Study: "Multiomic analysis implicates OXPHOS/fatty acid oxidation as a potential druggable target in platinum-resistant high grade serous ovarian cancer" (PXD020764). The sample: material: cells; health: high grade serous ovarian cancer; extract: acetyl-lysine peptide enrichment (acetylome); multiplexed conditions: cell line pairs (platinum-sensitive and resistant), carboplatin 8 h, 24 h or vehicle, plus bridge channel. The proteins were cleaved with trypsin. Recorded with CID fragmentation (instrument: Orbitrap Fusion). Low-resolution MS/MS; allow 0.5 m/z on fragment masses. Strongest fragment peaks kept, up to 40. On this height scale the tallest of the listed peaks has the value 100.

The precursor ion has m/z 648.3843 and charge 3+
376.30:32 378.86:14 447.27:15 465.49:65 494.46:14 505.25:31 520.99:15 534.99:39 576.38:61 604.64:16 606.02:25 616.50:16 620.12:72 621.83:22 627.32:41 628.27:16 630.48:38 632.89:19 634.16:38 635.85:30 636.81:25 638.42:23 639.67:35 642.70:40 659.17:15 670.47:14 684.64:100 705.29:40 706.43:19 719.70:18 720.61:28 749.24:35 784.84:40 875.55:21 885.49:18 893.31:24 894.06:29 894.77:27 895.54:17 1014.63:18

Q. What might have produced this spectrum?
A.
1. (tmt)-RLQEIAQK(ac)EAEK(tmt) (firm)

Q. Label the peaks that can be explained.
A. b9++ = 684.64 | b8++ = 620.12 | y3 = 576.38 | b3 = 627.32 | b11++ = 784.84 | parent-H2O+++ = 642.70 | y4 = 705.29 | b7++ = 534.99 | y1 = 376.30 | y2 = 505.25 | y5 = 875.55 | y4 13C = 706.43 | b10++ = 719.70 | b3 13C = 628.27 | y9++ = 659.17 | b4++ = 378.86

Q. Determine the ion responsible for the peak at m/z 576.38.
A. m/z 576.38 is labelled y3, which refers to the last 3 residues (AEK), charge 1+.